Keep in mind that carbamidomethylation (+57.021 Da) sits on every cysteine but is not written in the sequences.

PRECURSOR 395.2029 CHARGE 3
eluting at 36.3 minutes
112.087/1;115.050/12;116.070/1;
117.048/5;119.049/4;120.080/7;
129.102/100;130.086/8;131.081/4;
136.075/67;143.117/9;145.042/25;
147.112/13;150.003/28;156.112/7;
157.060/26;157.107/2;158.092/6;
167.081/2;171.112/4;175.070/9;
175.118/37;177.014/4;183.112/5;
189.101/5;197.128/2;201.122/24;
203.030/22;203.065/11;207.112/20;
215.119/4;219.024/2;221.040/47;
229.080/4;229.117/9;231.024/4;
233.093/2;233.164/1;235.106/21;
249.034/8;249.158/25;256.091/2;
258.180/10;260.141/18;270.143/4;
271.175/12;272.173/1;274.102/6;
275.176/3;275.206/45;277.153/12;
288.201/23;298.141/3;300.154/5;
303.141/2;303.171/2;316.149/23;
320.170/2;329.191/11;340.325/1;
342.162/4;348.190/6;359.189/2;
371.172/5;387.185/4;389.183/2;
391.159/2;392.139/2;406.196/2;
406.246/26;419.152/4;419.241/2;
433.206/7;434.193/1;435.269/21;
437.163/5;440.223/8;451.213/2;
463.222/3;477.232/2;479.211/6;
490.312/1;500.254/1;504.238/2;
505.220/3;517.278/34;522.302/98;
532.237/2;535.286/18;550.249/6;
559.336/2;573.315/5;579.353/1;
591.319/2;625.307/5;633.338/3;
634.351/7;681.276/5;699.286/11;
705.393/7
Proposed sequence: SDLYAVEMKK (prob. 99%)
Mods: none | Calculated mass: 1182.5955 Da | Precursor mass error: -7.2 ppm | Bonds covered: 8 of 9 | Protein match: Omega-amidase NIT2 (NIT2, Q9NQR4)
Fragment annotation: {"y1-H2O+": 129.102, "imm. Y": 136.075, "y2+": 275.206, "y4-H2O+": 517.278, "y3+": 406.246, "b3+": 316.149, "y4+": 535.286, "y1+": 147.112, "b2+": 203.065, "y2-NH3+": 258.180, "a2+": 175.070, "y1-NH3+": 130.086, "y6+": 705.393, "y5+": 634.351, "internal-LYA": 348.190, "b5+": 550.249, "b4+": 479.211, "internal-EMK-H2O": 371.172, "internal-AVE": 300.154, "b3-H2O+": 298.141, "a4+": 451.213, "b5-H2O+": 532.237, "internal-EMK": 389.183}

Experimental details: The sample originates from Homo sapiens. Proteolysis: trypsin. The fragments were produced by HCD.